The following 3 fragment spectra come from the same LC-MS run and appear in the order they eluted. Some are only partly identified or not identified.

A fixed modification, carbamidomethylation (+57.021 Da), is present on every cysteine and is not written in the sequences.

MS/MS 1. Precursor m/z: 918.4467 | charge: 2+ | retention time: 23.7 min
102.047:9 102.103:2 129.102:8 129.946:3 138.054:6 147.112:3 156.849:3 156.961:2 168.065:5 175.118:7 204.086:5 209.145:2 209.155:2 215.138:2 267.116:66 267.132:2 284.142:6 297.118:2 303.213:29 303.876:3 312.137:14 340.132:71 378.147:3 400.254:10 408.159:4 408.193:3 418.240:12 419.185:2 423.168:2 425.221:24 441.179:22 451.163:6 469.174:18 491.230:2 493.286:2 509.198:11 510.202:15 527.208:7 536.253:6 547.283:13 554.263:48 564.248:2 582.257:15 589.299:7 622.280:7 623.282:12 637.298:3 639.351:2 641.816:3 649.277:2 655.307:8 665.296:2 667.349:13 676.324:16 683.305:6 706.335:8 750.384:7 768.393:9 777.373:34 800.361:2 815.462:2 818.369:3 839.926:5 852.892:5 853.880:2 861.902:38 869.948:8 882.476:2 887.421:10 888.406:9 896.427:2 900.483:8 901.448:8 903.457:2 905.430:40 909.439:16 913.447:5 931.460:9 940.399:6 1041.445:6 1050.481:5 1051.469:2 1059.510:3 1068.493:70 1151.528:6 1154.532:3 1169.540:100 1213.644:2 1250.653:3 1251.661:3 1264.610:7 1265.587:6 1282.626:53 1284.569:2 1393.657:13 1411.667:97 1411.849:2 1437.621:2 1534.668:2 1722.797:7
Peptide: no reliable match

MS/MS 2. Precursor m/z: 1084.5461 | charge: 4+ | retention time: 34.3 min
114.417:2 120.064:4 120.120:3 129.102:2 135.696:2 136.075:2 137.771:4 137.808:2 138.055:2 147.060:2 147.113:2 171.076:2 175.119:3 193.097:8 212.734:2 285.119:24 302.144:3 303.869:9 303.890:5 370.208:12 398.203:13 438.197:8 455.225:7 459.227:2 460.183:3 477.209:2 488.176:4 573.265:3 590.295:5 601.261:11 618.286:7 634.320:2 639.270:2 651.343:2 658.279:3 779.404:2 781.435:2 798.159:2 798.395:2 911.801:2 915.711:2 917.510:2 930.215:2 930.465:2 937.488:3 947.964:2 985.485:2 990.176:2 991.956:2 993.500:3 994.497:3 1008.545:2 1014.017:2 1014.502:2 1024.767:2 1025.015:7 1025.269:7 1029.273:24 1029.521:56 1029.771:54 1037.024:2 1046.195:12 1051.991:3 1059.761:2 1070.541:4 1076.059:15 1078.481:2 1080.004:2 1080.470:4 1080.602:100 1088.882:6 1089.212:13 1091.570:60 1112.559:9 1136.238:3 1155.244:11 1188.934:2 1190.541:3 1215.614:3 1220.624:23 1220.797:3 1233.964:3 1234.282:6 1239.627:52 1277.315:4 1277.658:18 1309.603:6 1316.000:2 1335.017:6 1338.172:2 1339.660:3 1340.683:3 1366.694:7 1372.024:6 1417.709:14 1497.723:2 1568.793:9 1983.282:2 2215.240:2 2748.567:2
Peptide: no reliable match

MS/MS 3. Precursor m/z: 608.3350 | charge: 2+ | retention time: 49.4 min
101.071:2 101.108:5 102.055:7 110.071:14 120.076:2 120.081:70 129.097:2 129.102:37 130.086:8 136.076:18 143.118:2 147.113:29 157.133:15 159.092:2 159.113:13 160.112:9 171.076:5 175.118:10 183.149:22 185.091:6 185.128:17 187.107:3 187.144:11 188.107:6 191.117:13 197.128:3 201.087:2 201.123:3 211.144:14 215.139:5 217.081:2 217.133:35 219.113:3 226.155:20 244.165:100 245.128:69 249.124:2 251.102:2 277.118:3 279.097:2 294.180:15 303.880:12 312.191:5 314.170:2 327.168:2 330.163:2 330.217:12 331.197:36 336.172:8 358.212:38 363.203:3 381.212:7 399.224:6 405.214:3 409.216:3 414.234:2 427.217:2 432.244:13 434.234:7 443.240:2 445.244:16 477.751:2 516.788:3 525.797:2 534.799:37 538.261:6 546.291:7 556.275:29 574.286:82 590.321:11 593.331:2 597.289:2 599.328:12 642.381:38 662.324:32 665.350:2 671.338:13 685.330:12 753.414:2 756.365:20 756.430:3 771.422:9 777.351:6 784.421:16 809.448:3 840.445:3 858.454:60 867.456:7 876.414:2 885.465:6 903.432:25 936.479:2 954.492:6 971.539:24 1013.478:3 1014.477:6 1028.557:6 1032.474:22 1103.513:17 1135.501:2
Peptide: FPLDTLIPDGK, 50%
Peaks accounted for: 101.108 -> immonium K; 120.081 -> immonium F; 129.102 -> y(1)-H2O+; 130.086 -> y(1)-NH3+; 147.113 -> y(1)+; 183.149 -> internal PL-CO; 187.107 -> y(2)-NH3+; 187.144 -> internal TL-CO; 197.128 -> internal TL-H2O; 211.144 -> internal PL; 215.139 -> internal TL; 217.081 -> internal DT; 217.133 -> a(2)+; 245.128 -> b(2)+; 330.163 -> internal LDT; 330.217 -> a(3)+; 358.212 -> b(3)+; 427.217 -> internal PLDT; 525.797 -> y(10)-H2O++; 534.799 -> y(10)++; 546.291 -> a(5)+; 556.275 -> b(5)-H2O+; 574.286 -> b(5)+; 599.328 -> p-H2O++; 642.381 -> y(6)+; 840.445 -> y(8)-H2O+; 858.454 -> y(8)+; 971.539 -> y(9)+

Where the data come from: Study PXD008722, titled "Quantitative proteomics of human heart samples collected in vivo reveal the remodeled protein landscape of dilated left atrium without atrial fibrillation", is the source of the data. The sample was sourced from Homo sapiens. Sample details: material: right atrium biopsy; clinical group: mitral valve regurgitation; fraction: 9. Proteins were digested with trypsin. Acquisition details: instrument Q Exactive, fragmentation HCD.